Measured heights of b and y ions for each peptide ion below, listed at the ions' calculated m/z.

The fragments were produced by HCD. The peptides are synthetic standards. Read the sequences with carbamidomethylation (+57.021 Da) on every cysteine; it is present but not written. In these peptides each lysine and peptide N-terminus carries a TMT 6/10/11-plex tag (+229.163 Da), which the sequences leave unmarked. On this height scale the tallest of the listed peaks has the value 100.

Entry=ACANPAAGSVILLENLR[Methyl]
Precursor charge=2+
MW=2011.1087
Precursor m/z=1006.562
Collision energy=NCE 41
mass	Relative intensity	Annotation
189.13	62	y1
301.21	68	b1
302.22	14	y2
416.26	28	y3
461.24	93	b2
532.28	43	b3
545.30	4	y4
646.32	100	b4
658.39	5	y5
743.37	8	b5
771.47	7	y6
814.41	20	b6
884.56	6	y7
885.45	11	b7
942.47	6	b8
1029.50	14	b9
1127.68	7	y10
1128.57	9	b10
1198.72	11	y11
1241.65	4	b11
1269.75	4	y12
1366.81	22	y13
1480.85	4	y14

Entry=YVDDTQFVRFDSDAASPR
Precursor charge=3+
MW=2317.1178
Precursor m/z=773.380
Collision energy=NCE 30
mass	Relative intensity	Annotation
175.12	8	y1
272.17	17	y2
393.23	17	b1
501.28	100	y5
607.33	25	b3
703.34	33	y7
722.36	75	b4
798.89	75	y14^2+
808.40	33	b11^2+
818.36	8	y8
856.41	25	y15^2+
909.43	58	b13^2+
951.46	17	b6
965.43	17	y9
980.47	8	b15^2+
1023.98	17	b16^2+

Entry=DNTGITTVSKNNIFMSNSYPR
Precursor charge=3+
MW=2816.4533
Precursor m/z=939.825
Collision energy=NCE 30
mass	Relative intensity	Annotation
175.12	43	y1
272.17	43	y2
345.20	86	b1
459.24	14	b2
560.29	29	b3
617.31	29	b4
723.34	29	y6
730.39	29	b5
738.43	43	b10^2+
795.45	57	b11^2+
831.44	14	b6
850.44	29	y12^2+
852.47	100	b12^2+
854.38	29	y7
893.96	43	y13^2+
909.01	100	b13^2+
932.49	29	b7
943.49	29	y14^2+
982.55	43	b14^2+
1001.45	57	y8
1031.56	14	b8
1044.54	29	y16^2+
1048.07	29	b15^2+
1091.58	14	b16^2+
1114.54	29	y9
1129.59	29	y18^2+
1148.60	14	b17^2+
1192.12	29	b18^2+
1228.58	29	y10
1237.14	43	y20^2+
1273.65	14	b19^2+
1322.18	29	b20^2+
1342.62	29	y11

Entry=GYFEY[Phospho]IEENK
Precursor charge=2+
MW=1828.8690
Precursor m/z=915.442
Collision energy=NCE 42
mass	Relative intensity	Annotation
287.19	100	b1
376.28	57	y1
450.26	94	b2
490.32	49	y2
597.32	53	b3
619.36	31	y3
726.37	89	b4
748.40	28	y4
861.49	17	y5
969.40	33	b5
1082.48	10	b6
1104.52	5	y6
1211.52	9	b7
1340.56	4	b8
1380.63	2	y8
1454.61	3	b9